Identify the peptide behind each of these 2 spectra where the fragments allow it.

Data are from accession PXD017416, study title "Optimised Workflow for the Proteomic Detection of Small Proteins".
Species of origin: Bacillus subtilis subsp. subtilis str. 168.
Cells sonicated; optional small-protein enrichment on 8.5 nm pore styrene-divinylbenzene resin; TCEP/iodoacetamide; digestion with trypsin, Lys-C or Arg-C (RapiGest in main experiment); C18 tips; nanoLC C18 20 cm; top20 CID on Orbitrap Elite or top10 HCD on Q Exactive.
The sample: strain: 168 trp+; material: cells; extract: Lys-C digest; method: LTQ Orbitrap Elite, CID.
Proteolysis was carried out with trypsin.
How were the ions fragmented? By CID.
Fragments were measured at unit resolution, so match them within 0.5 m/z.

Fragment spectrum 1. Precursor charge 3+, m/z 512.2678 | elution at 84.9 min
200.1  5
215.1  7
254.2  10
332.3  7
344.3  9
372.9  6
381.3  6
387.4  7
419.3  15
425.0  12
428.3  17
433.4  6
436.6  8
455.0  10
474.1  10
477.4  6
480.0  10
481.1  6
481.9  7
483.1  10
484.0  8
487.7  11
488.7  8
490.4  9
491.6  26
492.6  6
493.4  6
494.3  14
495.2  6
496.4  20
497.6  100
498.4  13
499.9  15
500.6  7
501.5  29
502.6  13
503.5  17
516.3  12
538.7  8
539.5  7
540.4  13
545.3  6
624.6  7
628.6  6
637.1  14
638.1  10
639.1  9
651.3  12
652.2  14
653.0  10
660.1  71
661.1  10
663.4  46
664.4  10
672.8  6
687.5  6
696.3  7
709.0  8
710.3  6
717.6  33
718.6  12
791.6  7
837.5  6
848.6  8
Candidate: [+43.0058]-RKPDFGQFPRFP
Match confidence: 70%
Runners-up: RK[+43.0058]PDFGQFPRFP, 10%
These differ only in where the modification sits.
Peaks accounted for, assuming the first:
mz,ion
200.1,b1
332.3,y5^2
344.3,b5^2
419.3,y3
425.0,y7^2 or b10^3
501.5,b8-H2O^2
516.3,y4
540.4,b4
637.1,b10^2
663.4,y5
664.4,y5+i
687.5,b5
791.6,y6
848.6,y7

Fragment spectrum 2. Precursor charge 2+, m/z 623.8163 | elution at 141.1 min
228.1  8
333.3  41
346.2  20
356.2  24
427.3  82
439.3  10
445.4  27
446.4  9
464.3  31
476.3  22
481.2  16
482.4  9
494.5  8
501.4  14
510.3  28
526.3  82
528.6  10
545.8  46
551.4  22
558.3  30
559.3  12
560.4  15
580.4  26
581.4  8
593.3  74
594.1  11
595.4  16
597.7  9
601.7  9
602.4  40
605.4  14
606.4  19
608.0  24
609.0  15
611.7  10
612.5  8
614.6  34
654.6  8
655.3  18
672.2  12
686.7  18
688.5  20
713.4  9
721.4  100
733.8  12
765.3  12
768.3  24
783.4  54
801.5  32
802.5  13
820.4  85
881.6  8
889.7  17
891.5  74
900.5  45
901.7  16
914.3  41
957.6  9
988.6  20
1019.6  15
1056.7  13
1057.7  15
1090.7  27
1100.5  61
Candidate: [+43.0058]-IAQAVQEMWK
Match confidence: 60%
Runners-up: [+43.0058]-LAQAVQEMWK, 30%
I/L variants: identical fragment masses.
Peaks accounted for, assuming the first:
mz,ion
228.1,b2
333.3,y2
356.2,b3
427.3,b4
464.3,y3
510.3,y8^2
526.3,b5
545.8,y9^2
593.3,y4
594.1,y4+i
614.6,p-H2O^2
721.4,y5
783.4,b7
820.4,y6
891.5,y7
1019.6,y8
1090.7,y9
1100.5,b9